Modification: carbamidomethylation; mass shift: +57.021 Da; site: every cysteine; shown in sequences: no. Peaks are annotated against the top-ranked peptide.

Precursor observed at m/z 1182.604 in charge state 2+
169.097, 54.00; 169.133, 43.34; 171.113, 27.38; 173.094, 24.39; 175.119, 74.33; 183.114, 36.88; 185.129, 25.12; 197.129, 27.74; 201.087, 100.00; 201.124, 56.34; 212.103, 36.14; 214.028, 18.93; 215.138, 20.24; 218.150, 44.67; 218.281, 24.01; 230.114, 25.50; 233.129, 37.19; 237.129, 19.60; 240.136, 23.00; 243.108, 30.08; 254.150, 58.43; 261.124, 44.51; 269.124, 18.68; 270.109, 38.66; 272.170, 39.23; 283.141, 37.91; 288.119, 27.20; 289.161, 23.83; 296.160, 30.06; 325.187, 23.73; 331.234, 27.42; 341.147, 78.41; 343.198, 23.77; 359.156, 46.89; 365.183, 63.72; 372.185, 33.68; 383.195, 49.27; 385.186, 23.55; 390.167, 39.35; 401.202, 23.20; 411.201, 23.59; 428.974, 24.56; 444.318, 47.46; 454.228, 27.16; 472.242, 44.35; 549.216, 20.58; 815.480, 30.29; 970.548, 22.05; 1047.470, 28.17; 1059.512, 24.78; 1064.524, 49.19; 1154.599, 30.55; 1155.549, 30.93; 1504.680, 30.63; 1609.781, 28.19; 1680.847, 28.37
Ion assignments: [(218.150, "y2"), (331.234, "y3"), (444.318, "y4"), (815.480, "y7"), (201.087, "b2"), (401.202, "b4"), (472.242, "b5"), (201.124, "y2-NH3"), (296.160, "b3-H2O"), (383.195, "b4-H2O"), (454.228, "b5-H2O"), (173.094, "a2"), (341.147, "int TQE-H2O"), (343.198, "int AISA"), (359.156, "int TQE")]
First choice: EAISAISTEATQEM(+15.99)ALEELLAK
ID confidence: 90%
Mods: oxidation on M14
Matched intensity: 33%
Cleavages seen: 7 of 21
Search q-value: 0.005
Protein match: AAA+ ATPase domain-containing protein (CHLRE_14g627576v5, A0A2K3CYE9)
Residues: 1068-1089
Organism: Chlamydomonas reinhardtii

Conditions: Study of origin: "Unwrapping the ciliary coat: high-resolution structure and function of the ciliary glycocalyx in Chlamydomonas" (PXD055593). The sample was taken from Chlamydomonas reinhardtii. Experimental condition: strain: M32; genotype: wild type; material: isolated cilia. Enzymatic digestion was performed using trypsin. Peptides were fragmented with HCD and the spectra were recorded on Q Exactive HF.